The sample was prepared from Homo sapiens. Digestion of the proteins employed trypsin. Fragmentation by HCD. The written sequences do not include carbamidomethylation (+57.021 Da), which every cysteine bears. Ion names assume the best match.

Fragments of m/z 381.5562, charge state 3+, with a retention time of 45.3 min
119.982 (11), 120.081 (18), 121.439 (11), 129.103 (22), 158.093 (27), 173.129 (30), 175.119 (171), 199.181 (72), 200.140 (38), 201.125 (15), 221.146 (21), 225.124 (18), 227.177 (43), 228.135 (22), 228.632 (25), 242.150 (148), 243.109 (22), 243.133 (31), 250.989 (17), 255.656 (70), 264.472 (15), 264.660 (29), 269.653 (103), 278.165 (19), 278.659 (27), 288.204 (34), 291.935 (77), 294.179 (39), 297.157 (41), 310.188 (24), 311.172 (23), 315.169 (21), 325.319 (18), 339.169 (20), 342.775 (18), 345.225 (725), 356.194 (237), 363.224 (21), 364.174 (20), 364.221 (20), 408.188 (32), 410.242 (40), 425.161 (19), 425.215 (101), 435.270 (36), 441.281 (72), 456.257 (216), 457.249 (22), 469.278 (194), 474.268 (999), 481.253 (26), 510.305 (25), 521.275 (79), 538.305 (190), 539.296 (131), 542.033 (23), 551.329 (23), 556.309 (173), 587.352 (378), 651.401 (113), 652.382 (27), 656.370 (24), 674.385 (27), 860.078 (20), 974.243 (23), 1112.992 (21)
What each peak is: y1 +R 175.119, y2 +L 288.204, y3 +G 345.225, y4 +E 474.268, y5 +L 587.352, y5 2+ 294.179, y6 +S 674.385, b2 +LQ 242.150, b3 +N 356.194, b4 +L 469.278, b5 +S 556.309, y1-NH3 158.093, y4-H2O 456.257, y4-H2O 2+ 228.632, y6-H2O 656.370, b2-NH3 225.124, b3-NH3 339.169, b5-H2O 538.305, a4 441.281, int(LS-CO) 173.129, int(NL-CO) 200.140, int(LS) 201.125, int(NL) 228.135, int(QN) 243.109, int(LE) 243.133, int(NLS-H2O) 297.157, int(NLS) 315.169
Ranked matches:
* LQNLSLEGLR	0.99
Mods: none | Molecular formula: C49H87N15O16 | Monoisotopic mass: 1141.6455 Da | Mass error: +1.1 ppm | Cleavages seen: 8 of 9 | From protein: S-phase kinase-associated protein 2 (SKP2, Q13309) | Residues: 208-217 | Order taken from the database: L1-Q2